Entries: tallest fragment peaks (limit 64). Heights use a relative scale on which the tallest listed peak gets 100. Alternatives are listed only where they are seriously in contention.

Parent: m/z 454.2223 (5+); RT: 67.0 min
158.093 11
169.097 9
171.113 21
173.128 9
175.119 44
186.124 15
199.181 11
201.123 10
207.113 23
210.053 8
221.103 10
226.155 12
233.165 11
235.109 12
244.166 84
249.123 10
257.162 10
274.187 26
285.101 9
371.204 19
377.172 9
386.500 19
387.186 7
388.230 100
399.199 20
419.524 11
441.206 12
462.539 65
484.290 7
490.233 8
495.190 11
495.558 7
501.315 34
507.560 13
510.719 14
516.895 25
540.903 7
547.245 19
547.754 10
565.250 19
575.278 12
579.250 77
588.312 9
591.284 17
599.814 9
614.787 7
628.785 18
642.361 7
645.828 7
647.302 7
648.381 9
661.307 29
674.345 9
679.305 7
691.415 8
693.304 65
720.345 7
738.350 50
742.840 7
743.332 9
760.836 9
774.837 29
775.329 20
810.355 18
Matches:
1. HM(+15.99)SHERPEHVEYAFLNVR [very high]
Modifications: oxidation on M2; Molecular formula: C99H147N31O29S; Calculated mass: 2266.0702 Da; Precursor mass error: +2.2 ppm; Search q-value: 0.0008; Neutral mass: 2266.075 Da; Order not shown by the fragments: H1-M2, S3-E8
Explained peaks: y3 at 388.230, b9²⁺ at 579.250, b11²⁺ at 693.304, b11³⁺ at 462.539, y1 at 175.119, y4 at 501.315, b12²⁺ at 774.837, y2 at 274.187, b12³⁺ at 516.895, internal YA-CO at 207.113, y3-NH3 at 371.204, b9³⁺ at 386.500, b13²⁺ at 810.355, b10²⁺ at 628.785, b8²⁺ at 510.719, internal YA at 235.109, y1-NH3 at 158.093, b10³⁺ at 419.524, y2-NH3 at 257.162, b2-CH4SO at 221.103, y5 at 648.381, b2 at 285.101, y4-NH3 at 484.290

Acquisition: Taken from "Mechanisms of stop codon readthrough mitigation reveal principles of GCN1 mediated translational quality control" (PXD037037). Species in the dataset: Caenorhabditis elegans and Homo sapiens. Cleaved with trypsin. Note that the data were acquired on Q Exactive HF with HCD fragmentation.